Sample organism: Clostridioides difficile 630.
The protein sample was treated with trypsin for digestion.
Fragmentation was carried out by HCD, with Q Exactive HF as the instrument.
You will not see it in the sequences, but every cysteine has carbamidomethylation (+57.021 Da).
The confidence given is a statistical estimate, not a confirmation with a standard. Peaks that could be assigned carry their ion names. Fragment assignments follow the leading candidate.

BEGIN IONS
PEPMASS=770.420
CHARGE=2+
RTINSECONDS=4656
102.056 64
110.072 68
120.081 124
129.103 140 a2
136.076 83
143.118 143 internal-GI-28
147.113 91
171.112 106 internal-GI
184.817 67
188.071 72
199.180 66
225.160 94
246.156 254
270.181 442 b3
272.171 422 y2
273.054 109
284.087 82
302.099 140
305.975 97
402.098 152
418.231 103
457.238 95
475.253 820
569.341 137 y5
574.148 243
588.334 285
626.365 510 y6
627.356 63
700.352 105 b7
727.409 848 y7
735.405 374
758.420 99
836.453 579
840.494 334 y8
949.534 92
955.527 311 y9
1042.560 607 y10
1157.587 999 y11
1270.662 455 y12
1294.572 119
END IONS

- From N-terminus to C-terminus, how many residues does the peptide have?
  Residues: 15.

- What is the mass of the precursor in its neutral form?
  1538.825 Da, where the mass equals 2 times (m/z − 1.00728).

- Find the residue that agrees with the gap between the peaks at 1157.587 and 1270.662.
  The step is 113.075; leucine or isoleucine (L/I) has residue mass 113.084 and matches it.

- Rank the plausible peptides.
  VGILDSDITGPSIPR - almost certain, 99%

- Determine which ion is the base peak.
  The identity of the m/z 1157.587 peak is y11: the last 11 residues (DSDITGPSIPR), charge 1+.

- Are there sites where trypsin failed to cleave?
  There are none.

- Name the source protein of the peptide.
  Iron-sulfur cluster carrier protein (CD630_17300, Q186T9), residues 62 to 76.

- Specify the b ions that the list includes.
  b3 and b7.